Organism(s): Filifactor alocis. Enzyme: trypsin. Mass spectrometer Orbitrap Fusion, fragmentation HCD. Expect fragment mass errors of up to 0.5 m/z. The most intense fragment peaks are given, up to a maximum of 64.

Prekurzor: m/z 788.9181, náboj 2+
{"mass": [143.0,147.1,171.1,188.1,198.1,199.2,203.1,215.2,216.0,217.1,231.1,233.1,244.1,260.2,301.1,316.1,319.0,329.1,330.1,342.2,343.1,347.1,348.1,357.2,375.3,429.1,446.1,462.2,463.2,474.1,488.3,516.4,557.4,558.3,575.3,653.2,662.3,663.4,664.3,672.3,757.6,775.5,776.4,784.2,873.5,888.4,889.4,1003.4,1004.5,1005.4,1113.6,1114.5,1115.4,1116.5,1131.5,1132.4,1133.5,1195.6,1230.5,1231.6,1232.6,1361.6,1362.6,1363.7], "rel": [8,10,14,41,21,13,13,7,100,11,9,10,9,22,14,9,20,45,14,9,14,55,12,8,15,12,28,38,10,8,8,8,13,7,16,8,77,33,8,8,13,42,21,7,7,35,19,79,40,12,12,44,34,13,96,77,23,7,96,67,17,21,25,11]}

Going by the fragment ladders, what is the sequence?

The neutral mass of the precursor (m/z 788.9181, 2+) is 1575.822 Da.

y ions read from the C-terminal end; the starting point is water plus a proton (19.018):
y1 147.1: +128.1 = K/Q
y2 260.2: +113.1 = L/I
y3 375.3: +115.1 = D
y4 462.2: +86.9 = S
y5 575.3: +113.1 = L/I
y6 662.3: +87.0 = S
y7 775.5: +113.2 = L/I
y8 888.4: +112.9 = L/I
y9 1003.4: +115.0 = D
y10 1131.5: +128.1 = K/Q
y11 1230.5: +99.0 = V
y12 1361.6: +131.1 = M
Subtracting the last y ion from MH+: 215.2 = possibly K/Q + S, or N + T

b ions, from the N-terminus, starting at a proton (1.007):
b2 216.0: +215.0 = possibly K/Q + S, or N + T
b3 347.1: +131.1 = M
b4 446.1: +99.0 = V

Reading, N- to C-terminus: [215.0 Da]MV(K/Q)DLLSLSDL(K/Q) (unresolved stretches are given as masses). L is written for L/I.

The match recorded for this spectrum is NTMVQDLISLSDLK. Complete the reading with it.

NT weighs 215.091, for the gap of 215.0.
Total: 1575.818 Da calculated, 1575.822 Da from the precursor.

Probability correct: 99%
Annotated peaks: 147.1 is y(1), 260.2 is y(2), 375.3 is y(3), 462.2 is y(4), 575.3 is y(5), 662.3 is y(6), 775.5 is y(7), 888.4 is y(8), 1003.4 is y(9), 1131.5 is y(10), 1230.5 is y(11), 1361.6 is y(12), 216.0 is b(2), 347.1 is b(3), 446.1 is b(4), 357.2 is y(3)-H2O, 1113.6 is y(10)-H2O, 198.1 is b(2)-H2O, 329.1 is b(3)-H2O, 429.1 is b(4)-NH3, 672.3 is b(6)-NH3, 784.2 is b(7)-H2O, 188.1 is a(2), 319.0 is a(3), 463.2 is y(4) iso1, 663.4 is y(6) iso1, 776.4 is y(7) iso1, 889.4 is y(8) iso1, 1004.5 is y(9) iso1, 1132.4 is y(10) iso1, 1231.6 is y(11) iso1